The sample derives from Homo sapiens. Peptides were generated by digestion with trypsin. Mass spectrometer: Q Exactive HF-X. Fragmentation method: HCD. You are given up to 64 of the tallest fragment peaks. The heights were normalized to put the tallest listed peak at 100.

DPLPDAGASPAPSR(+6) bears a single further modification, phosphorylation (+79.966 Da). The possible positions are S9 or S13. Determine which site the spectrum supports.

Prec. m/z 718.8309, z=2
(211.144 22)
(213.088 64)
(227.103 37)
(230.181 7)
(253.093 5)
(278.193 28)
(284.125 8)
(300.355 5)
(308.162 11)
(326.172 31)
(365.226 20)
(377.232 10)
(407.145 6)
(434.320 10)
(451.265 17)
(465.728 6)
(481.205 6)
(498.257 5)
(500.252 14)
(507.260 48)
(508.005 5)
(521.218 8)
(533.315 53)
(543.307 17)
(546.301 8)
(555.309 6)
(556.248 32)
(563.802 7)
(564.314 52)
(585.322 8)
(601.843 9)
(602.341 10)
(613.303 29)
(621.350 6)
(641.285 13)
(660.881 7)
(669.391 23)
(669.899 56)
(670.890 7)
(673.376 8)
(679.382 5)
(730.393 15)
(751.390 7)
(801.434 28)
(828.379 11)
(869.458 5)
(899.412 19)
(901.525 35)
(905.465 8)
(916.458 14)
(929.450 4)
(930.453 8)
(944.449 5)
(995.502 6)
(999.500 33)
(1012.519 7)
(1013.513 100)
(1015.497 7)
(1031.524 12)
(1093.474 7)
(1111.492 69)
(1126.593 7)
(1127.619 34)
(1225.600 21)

DPLPDAGAS(ph)PAPSR(+6), modified at S9. Fits S9, not S13: y(3) at 365.226 and y(5) at 533.315.

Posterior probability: 0.99
Matched peaks:
mz,ion
211.144,internal PL
213.088,b(2)
284.125,internal PDA
308.162,b(3)-H2O
326.172,b(3)
365.226,y(3)
507.260,y(11)-H3PO4²⁺
533.315,y(5)
556.248,y(11)²⁺
563.802,y(12)-H3PO4²⁺
602.341,y(6)-H3PO4
673.376,y(7)-H3PO4
730.393,y(8)-H3PO4
801.434,y(9)-H3PO4
828.379,y(8)
899.412,y(9)
916.458,y(10)-H3PO4
1013.513,y(11)-H3PO4
1093.474,y(11)-H2O
1111.492,y(11)
1126.593,y(12)-H3PO4